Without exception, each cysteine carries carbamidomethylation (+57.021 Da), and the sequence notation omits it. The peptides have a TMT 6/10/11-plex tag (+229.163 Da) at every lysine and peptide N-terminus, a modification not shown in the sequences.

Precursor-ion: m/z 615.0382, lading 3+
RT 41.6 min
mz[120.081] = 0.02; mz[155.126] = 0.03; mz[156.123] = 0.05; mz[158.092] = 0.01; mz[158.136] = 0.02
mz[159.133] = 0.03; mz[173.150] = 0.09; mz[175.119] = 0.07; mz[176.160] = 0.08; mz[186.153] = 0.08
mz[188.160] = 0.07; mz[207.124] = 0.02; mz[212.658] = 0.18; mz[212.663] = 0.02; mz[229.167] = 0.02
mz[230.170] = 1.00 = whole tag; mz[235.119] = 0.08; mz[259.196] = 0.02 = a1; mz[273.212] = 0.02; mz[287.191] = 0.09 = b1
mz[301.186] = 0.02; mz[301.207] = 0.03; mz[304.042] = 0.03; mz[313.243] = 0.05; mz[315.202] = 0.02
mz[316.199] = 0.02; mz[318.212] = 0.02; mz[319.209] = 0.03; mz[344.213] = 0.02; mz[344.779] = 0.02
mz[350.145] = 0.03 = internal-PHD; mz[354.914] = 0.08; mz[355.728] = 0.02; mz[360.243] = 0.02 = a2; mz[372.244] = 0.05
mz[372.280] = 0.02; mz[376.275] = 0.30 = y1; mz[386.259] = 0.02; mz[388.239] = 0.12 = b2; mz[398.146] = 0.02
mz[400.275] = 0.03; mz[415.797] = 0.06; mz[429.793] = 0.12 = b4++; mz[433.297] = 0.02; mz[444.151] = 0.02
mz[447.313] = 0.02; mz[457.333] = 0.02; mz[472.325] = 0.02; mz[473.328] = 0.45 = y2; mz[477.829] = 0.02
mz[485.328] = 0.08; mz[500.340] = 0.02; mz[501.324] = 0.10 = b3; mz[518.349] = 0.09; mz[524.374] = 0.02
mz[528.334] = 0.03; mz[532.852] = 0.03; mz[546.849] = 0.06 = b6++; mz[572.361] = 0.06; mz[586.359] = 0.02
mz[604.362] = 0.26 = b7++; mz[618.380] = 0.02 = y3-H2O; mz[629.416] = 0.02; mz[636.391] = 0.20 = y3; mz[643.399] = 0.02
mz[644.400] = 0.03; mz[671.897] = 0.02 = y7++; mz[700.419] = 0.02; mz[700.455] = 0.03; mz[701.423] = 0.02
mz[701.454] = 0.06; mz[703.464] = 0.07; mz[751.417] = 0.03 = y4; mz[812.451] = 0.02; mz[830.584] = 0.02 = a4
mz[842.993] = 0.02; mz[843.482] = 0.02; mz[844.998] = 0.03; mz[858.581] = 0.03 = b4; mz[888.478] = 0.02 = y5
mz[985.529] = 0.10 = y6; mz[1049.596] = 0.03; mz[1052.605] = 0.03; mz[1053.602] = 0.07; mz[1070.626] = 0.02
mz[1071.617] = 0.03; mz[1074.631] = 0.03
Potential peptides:
#1 GTLKPHDYPK (confident, 99%)
Theoretical neutral mass: 1842.0972 Da | Precursor error: -2.4 ppm | Bond coverage: 9 of 9 | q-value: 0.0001 | From protein: Phytanoyl-CoA dioxygenase, peroxisomal (Phyh, O35386) | Residues: 215-224 | Protein's organism: Mus musculus | Observed mass: 1842.093 Da | Stretches of unproven order: none

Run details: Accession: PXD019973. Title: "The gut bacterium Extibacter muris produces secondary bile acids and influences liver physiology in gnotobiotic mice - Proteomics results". Taxon: Mus musculus. Recorded for this sample: material: liver. Protein cleavage by trypsin. Acquisition instrument: Q Exactive HF.